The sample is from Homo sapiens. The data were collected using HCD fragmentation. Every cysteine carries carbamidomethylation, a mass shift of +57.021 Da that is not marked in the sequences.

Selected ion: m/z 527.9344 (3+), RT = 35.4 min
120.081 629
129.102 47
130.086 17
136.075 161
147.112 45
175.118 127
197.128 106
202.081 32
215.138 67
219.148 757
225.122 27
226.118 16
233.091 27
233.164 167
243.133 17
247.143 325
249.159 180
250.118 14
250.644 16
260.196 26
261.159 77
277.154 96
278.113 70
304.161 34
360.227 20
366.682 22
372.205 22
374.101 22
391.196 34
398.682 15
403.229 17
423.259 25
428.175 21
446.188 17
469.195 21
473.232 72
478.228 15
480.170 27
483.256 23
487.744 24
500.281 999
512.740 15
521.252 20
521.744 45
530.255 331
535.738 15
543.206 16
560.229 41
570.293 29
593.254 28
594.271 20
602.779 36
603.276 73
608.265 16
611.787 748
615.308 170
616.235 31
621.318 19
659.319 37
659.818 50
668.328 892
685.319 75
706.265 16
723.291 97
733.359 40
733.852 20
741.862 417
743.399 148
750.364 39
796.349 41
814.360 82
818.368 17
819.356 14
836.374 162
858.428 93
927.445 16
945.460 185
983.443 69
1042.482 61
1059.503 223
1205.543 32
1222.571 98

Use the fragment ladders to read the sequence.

Neutral mass 1580.781 Da (precursor m/z 527.9344, 3+).

The y series is read from the C-terminus and starts from water plus a proton (19.018):
y1 175.118: +156.100 = R
y2 304.161: +129.043 = E
y3 403.229: +99.068 = V
y4 500.281: +97.052 = P
y5 615.308: +115.027 = D
y6 743.399: +128.091 = K
y7 858.428: +115.029 = D
y8 945.460: +87.032 = S
y9 1059.503: +114.043 = N
y10 1222.571: +163.068 = Y
Interval from the last y ion to the full peptide (MH+): 359.22 = a gap, left open

b fragments, read from the N-terminus, starting with one proton (1.007):
b2 247.143: +246.136 = a gap, perhaps F + V
b3 360.227: +113.084 = L/I

Sequence with mass gaps: (246.136 Da)LYNSDKDPVER. L stands for leucine or isoleucine, which have the same mass.

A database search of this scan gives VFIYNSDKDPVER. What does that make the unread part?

The gap of 246.136 is VF, calculated 246.137.
Its calculated mass is 1580.783 Da, and the precursor gives 1580.781.

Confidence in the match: confident
Peak annotations: 175.118 [y1+], 304.161 [y2+], 403.229 [y3+], 500.281 [y4+], 250.644 [y4++], 615.308 [y5+], 743.399 [y6+], 372.205 [y6++], 858.428 [y7+], 945.460 [y8+], 473.232 [y8++], 1059.503 [y9+], 530.255 [y9++], 1222.571 [y10+], 611.787 [y10++], 668.328 [y11++], 741.862 [y12++], 247.143 [b2+], 360.227 [b3+], 483.256 [y4-NH3+], 927.445 [y8-H2O+], 1042.482 [y9-NH3+], 521.252 [y9-H2O++], 521.744 [y9-NH3++], 1205.543 [y10-NH3+], 602.779 [y10-H2O++], 603.276 [y10-NH3++], 659.319 [y11-H2O++], 659.818 [y11-NH3++], 219.148 [a2+], 197.128 [internal-PV], 202.081 [internal-NS], 233.164 [internal-FI-CO], 249.159 [internal-IY-CO], 250.118 [internal-YN-CO], 261.159 [internal-FI], 277.154 [internal-IY], 278.113 [internal-YN], 391.196 [internal-IYN], 446.188 [internal-SDKD], 478.228 [internal-IYNS], 480.170 [internal-YNSD], 120.081 [Imm-F], 136.075 [Imm-Y]
Likely also present: ELEDM[Oxidation]YLK [z=2] - 147.112 [y1+], 243.133 [b2+], 260.196 [y2+], 423.259 [y3+], 570.293 [y4+], 685.319 [y5+], 814.360 [y6+]